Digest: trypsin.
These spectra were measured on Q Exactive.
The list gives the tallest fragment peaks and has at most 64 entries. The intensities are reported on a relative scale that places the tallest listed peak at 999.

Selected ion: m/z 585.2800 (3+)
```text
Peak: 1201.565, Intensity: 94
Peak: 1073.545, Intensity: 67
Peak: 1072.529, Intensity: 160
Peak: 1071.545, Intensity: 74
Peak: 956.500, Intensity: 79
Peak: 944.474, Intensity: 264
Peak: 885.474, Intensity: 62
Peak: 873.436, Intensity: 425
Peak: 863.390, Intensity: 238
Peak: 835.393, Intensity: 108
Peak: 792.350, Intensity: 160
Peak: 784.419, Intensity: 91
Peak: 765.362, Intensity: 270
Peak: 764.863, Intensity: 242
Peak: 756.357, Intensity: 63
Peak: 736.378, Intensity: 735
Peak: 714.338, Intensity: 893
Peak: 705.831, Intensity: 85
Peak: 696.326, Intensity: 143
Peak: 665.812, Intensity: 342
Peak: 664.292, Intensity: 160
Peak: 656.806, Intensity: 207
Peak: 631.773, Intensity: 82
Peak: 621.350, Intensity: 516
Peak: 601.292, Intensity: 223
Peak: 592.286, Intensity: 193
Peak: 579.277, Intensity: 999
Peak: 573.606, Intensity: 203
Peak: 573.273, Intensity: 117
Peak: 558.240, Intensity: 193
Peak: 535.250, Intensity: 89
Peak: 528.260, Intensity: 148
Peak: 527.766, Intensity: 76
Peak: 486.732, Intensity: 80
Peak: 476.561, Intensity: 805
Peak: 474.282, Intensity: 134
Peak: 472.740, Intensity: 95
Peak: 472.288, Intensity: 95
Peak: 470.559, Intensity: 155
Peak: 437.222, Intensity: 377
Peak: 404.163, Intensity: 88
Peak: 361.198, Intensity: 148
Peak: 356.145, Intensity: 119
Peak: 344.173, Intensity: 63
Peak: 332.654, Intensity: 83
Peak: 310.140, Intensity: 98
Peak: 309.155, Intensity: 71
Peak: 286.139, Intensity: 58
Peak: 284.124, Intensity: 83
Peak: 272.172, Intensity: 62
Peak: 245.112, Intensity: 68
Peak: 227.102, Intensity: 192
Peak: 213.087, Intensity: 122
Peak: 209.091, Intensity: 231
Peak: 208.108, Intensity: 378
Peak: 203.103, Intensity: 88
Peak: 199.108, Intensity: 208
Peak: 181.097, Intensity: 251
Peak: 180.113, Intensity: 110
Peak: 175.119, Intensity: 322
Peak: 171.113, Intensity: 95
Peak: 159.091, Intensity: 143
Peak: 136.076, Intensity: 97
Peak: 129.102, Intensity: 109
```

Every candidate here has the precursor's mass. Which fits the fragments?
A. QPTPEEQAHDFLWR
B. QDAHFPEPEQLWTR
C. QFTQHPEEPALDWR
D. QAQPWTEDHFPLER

(A)
Looking at matched b and y ions, we get 15 for A, 1 for B, 2 for C and 1 for D.

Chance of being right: 0.99
Peaks accounted for: 175.12 y(1), 361.20 y(2), 474.28 y(3), 621.35 y(4), 736.38 y(5), 873.44 y(6), 437.22 y(6)^2, 944.47 y(7), 472.74 y(7)^2, 1072.53 y(8), 1201.57 y(9), 601.29 y(9)^2, 665.81 y(10)^2, 714.34 y(11)^2, 476.56 y(11)^3, 764.86 y(12)^2, 344.17 y(2)-NH3, 527.77 y(8)-H2O^2, 528.26 y(8)-NH3^2, 592.29 y(9)-H2O^2, 656.81 y(10)-H2O^2, 705.83 y(11)-NH3^2, 208.11 b(2)-H2O, 209.09 b(2)-NH3, 309.16 b(3)-H2O, 310.14 b(3)-NH3, 535.25 b(5)-H2O, 664.29 b(6)-H2O, 792.35 b(7)-H2O, 863.39 b(8)-H2O, 558.24 b(10)-H2O^2, 631.77 b(11)-H2O^2, 579.28 p-H2O^3, 171.11 int(PT-CO), 181.10 int(PT-H2O), 199.11 int(PT), 227.10 int(PE), 356.15 int(PEE), 159.09 imm W, 765.36 y(12)^2 M+1